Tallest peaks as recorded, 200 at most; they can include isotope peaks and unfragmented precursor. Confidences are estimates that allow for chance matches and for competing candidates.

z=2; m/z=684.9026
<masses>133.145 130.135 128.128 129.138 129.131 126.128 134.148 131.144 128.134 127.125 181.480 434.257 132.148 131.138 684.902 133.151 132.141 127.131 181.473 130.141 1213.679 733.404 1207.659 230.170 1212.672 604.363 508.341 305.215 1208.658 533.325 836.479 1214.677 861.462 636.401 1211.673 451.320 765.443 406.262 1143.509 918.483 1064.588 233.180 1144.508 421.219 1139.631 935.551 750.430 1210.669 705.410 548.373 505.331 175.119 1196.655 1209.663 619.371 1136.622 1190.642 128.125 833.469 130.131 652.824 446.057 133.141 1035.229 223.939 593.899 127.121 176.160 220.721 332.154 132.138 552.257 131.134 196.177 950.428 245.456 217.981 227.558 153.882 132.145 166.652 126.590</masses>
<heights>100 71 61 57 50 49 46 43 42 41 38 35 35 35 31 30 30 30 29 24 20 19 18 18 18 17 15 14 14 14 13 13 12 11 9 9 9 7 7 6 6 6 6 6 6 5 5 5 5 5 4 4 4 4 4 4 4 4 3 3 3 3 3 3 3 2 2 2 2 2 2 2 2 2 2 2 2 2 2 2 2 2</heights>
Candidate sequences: {"[TMTpro]-EVAEQGK[TMTpro]": "99%"}
Mods: a TMTpro tag on the N-terminus and a TMTpro tag on K7; Elemental formula: C47[13C]14H103N11[15N]4O19; Calculated monoisotopic mass: 1367.7906 Da; Precursor error: +0.1 ppm
Annotated peaks:
133.15,tag reporter
130.14,tag reporter
128.13,tag reporter
129.14,tag reporter
129.13,tag reporter
126.13,tag reporter
134.15,tag reporter
131.14,tag reporter
128.13,tag reporter
127.13,tag reporter
434.26,b1
132.15,tag reporter
131.14,tag reporter
684.90,precursor(2+)
133.15,tag reporter
132.14,tag reporter
127.13,tag reporter
130.14,tag reporter
733.40,b4
604.36,b3
508.34,y2
305.22,intact tag
533.33,b2
836.48,y5
861.46,b5
636.40,y3
451.32,y1
765.44,y4
406.26,a1
918.48,b6
935.55,y6
705.41,a4
505.33,a2
619.37,y3-NH3
128.13,tag reporter
833.47,a5
130.13,tag reporter
133.14,tag reporter
127.12,tag reporter
132.14,tag reporter
131.13,tag reporter
132.15,tag reporter

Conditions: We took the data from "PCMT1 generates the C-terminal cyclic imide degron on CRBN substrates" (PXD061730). The study's record names Homo sapiens and Mus musculus. The sample: run type: fraction series; material: hippocampus; tmt channels: wild type and Crbn knockout mice (4 each); fraction: 10. Proteins were digested with trypsin. MS instrument: Orbitrap Eclipse | fragmentation: HCD.